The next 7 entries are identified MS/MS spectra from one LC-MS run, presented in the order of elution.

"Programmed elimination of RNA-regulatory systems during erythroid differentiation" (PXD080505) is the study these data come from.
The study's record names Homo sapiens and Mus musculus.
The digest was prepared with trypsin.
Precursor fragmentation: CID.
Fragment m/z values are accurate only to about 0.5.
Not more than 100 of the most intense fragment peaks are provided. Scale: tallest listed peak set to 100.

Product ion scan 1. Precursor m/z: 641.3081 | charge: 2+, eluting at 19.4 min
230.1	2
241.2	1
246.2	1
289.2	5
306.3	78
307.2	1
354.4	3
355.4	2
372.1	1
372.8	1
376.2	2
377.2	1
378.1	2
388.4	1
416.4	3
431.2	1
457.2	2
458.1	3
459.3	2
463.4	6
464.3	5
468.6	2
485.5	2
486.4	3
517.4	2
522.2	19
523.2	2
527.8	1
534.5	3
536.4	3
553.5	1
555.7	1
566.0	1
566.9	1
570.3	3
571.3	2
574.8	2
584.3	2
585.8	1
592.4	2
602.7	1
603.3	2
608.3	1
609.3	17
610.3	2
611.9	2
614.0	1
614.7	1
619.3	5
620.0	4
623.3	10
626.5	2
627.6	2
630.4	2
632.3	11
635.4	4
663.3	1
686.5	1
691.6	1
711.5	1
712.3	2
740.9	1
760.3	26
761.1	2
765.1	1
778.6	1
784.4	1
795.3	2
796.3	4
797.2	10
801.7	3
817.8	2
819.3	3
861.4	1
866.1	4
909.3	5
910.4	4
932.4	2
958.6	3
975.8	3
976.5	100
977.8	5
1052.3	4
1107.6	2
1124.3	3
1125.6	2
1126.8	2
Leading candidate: (tmt)-WTQDTDMR
Posterior probability: 95%
Assignments: 306.3 (y2), 522.2 (y4), 416.4 (b1), 517.4 (b2), 760.3 (b4), 976.5 (b6), 1107.6 (b7), 289.2 (y2-NH3), 619.3 (y5-H2O), 958.6 (b6-H2O), 632.3 (precursor-H2O++), 523.2 (y4 iso1)

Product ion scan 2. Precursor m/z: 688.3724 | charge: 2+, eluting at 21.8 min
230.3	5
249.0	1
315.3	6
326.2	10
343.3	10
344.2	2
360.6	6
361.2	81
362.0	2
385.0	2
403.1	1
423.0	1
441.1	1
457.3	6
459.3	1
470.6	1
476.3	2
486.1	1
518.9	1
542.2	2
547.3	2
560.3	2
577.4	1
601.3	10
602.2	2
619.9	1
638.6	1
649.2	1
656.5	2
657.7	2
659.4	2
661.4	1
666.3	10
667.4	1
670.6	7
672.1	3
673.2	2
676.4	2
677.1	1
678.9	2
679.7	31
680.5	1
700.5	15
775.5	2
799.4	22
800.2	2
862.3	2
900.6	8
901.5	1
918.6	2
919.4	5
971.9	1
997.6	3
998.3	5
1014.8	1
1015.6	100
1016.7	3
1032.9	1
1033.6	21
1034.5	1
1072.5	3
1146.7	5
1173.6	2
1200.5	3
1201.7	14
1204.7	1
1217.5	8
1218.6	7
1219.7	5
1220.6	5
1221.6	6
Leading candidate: (tmt)-LNGSVVTDGER
Posterior probability: 99%
Assignments: 361.2 (y3), 676.4 (y6), 919.4 (y9), 1033.6 (y10), 343.3 (b1), 457.3 (b2), 601.3 (b4), 700.5 (b5), 799.4 (b6), 900.6 (b7), 1015.6 (b8), 1072.5 (b9), 1201.7 (b10), 560.3 (y5-NH3), 997.6 (b8-H2O), 315.3 (a1), 679.7 (precursor-H2O++), 602.2 (b4 iso1), 800.2 (b6 iso1), 1016.7 (b8 iso1), 1034.5 (y10 iso1)

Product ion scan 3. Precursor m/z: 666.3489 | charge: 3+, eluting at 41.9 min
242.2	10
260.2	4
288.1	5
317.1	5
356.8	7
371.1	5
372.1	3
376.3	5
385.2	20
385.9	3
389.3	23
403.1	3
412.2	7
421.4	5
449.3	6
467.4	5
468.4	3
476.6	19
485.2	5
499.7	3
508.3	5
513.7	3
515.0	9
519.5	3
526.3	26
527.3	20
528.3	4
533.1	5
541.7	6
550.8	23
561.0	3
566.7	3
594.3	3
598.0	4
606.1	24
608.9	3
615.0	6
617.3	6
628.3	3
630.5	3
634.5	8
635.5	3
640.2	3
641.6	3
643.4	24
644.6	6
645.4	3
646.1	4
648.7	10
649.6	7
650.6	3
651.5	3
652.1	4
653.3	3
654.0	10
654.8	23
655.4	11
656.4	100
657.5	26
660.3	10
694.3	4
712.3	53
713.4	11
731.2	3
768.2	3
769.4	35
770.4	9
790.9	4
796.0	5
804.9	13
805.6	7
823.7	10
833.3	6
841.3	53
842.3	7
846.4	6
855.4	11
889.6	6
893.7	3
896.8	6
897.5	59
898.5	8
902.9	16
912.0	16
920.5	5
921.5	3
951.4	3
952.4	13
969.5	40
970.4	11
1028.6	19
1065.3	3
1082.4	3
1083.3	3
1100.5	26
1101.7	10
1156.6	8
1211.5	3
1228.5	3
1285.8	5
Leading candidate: (tmt)-SPLELQMQEGEHTIR
Posterior probability: 99%
Assignments: 389.3 (y3), 526.3 (y4), 655.4 (y5), 712.3 (y6), 421.4 (y7++), 969.5 (y8), 1100.5 (y9), 550.8 (y9++), 1228.5 (y10), 615.0 (y10++), 656.4 (b4), 769.4 (b5), 385.2 (b5++), 897.5 (b6), 1028.6 (b7), 515.0 (b7++), 1156.6 (b8), 1285.8 (b9), 643.4 (b9++), 804.9 (b12++), 855.4 (b13++), 912.0 (b14++), 508.3 (y4-H2O), 694.3 (y6-H2O), 634.5 (b9-H2O++), 902.9 (b14-H2O++), 841.3 (y14++ or y7), 657.5 (b4 iso1), 713.4 (y6 iso1), 770.4 (b5 iso1), 898.5 (b6 iso1), 970.4 (y8 iso1), 1101.7 (y9 iso1)

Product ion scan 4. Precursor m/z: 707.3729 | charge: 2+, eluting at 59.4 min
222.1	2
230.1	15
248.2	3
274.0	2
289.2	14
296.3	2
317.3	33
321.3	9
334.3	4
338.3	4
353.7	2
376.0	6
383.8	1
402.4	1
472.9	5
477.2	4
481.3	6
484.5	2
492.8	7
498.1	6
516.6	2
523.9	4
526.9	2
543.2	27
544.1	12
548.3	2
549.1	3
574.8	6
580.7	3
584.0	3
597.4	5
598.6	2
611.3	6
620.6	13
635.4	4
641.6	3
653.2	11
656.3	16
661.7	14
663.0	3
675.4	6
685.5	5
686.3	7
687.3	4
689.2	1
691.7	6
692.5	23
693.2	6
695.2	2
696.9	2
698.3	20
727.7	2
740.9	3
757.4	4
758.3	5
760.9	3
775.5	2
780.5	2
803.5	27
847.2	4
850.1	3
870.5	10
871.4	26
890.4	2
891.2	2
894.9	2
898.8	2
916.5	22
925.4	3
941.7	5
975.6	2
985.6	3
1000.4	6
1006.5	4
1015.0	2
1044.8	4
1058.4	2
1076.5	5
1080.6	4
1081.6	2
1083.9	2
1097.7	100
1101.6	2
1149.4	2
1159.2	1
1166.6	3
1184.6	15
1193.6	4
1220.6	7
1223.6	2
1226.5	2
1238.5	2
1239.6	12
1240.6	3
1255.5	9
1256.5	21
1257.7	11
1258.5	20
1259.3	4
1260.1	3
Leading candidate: (tmt)-SPELFLC(cam)YR
Posterior probability: 99%
Assignments: 338.3 (y2), 498.1 (y3), 611.3 (y4), 758.3 (y5), 871.4 (y6), 1000.4 (y7), 1097.7 (y8), 317.3 (b1), 543.2 (b3), 656.3 (b4), 803.5 (b5), 916.5 (b6), 1076.5 (b7), 1239.6 (b8), 481.3 (y3-NH3), 289.2 (a1), 698.3 (precursor-H2O++), 544.1 (b3 iso1), 1240.6 (b8 iso1)

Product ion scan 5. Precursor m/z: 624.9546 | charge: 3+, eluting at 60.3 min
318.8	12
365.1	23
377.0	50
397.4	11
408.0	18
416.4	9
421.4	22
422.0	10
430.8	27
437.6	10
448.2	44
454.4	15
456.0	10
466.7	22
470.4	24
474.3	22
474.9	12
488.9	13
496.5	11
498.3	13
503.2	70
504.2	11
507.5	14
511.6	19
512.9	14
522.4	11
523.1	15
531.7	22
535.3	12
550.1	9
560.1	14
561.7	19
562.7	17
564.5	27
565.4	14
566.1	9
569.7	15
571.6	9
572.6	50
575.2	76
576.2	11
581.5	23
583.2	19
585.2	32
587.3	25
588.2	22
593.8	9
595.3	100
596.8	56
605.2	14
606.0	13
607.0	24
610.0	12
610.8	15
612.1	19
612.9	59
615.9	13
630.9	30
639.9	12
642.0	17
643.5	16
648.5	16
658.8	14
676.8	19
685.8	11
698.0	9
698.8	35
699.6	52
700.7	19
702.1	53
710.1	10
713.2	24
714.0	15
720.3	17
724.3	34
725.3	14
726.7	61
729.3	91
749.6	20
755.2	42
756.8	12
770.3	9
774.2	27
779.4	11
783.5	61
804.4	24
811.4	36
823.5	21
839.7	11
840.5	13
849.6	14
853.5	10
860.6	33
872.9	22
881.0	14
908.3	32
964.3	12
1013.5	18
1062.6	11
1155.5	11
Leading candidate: (tmt)-C(cam)IPEMSDSEFC(cam)IR
Posterior probability: 99%
Assignments: 448.2 (y3), 595.3 (y4), 724.3 (y5), 811.4 (y6), 1013.5 (y8), 507.5 (y8++), 572.6 (y9++), 685.8 (y11++), 503.2 (b2), 729.3 (b4), 474.3 (b6++), 531.7 (b7++), 575.2 (b8++), 639.9 (b9++), 504.2 (b2 iso1), 725.3 (y5 iso1)

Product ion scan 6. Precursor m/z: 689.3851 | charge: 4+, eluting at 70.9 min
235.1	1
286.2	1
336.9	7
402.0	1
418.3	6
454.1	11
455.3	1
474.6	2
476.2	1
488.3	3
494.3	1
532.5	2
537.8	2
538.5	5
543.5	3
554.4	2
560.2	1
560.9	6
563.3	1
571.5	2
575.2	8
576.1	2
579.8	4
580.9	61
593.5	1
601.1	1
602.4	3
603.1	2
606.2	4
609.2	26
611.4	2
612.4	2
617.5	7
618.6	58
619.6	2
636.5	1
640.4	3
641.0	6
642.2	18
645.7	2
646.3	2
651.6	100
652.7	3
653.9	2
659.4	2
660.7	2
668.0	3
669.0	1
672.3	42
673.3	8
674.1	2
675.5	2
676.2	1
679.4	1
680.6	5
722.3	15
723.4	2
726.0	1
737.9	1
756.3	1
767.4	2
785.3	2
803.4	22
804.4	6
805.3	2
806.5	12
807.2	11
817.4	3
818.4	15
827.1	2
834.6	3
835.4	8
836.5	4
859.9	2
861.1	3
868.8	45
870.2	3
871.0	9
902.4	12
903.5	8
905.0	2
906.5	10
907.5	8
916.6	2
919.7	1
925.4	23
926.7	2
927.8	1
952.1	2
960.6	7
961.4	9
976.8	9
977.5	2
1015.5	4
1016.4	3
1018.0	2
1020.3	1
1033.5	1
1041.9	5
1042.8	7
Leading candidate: (tmt)-YISEIAITTRPHQIVMPSAIER
Posterior probability: 99%
Assignments: 575.2 (y5), 672.3 (y6), 803.4 (y7), 902.4 (y8), 1015.5 (y9), 868.8 (y15++), 925.4 (y16++), 960.6 (y17++), 722.3 (b4), 835.4 (b5), 906.5 (b6), 806.5 (b12++), 580.9 (b13+++), 618.6 (b14+++), 976.8 (b15++), 651.6 (b15+++), 817.4 (b5-H2O), 818.4 (y14++ or b5-NH3), 576.1 (y5 iso1), 673.3 (y6 iso1), 723.4 (b4 iso1), 804.4 (y7 iso1), 836.5 (b5 iso1), 903.5 (y8 iso1), 1016.4 (y9 iso1)

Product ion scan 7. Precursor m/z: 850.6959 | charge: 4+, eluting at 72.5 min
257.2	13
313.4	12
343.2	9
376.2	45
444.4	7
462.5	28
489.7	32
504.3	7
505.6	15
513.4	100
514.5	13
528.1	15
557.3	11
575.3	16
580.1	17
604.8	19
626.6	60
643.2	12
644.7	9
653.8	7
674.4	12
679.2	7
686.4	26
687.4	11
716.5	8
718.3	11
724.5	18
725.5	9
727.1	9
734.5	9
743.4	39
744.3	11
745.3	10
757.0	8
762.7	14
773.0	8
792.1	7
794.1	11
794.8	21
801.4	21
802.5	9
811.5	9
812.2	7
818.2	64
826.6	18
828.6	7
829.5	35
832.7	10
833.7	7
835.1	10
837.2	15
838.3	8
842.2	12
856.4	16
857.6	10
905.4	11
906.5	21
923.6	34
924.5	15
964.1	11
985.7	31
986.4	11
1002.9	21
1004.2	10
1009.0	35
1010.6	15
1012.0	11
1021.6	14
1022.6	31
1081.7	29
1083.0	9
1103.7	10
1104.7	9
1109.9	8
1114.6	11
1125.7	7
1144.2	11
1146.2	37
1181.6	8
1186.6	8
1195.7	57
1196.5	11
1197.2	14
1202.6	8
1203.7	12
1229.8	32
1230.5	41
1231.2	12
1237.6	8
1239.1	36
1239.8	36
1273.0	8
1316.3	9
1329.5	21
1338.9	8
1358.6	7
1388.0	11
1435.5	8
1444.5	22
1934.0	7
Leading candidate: (tmt)-LTLEGLEEDEDDDDDK(tmt)VSPTVLHK(tmt)
Posterior probability: 99%
Assignments: 376.2 (y1), 513.4 (y2), 257.2 (y2++), 626.6 (y3), 826.6 (y5), 923.6 (y6), 462.5 (y6++), 1010.6 (y7), 1109.9 (y8), 604.8 (y12+++), 964.1 (y13++), 643.2 (y13+++), 1021.6 (y14++), 724.5 (y15+++), 1273.0 (y18++), 343.2 (b1), 444.4 (b2), 557.3 (b3), 686.4 (b4), 743.4 (b5), 856.4 (b6), 985.7 (b7), 1114.6 (b8), 1229.8 (b9), 1358.6 (b10), 794.8 (b12++), 1934.0 (b15), 1146.2 (b16++), 1195.7 (b17++), 1239.1 (b18++), 1388.0 (b21++), 1444.5 (b22++), 1009.0 (b23+++), 1186.6 (b17-H2O++), 1435.5 (b22-H2O++), 828.6 (a6), 906.5 (y12++ or y6-NH3), 1329.5 (y19++ or b20-H2O++), 514.5 (y2 iso1), 687.4 (b4 iso1), 744.3 (b5 iso1), 857.6 (b6 iso1), 924.5 (y6 iso1)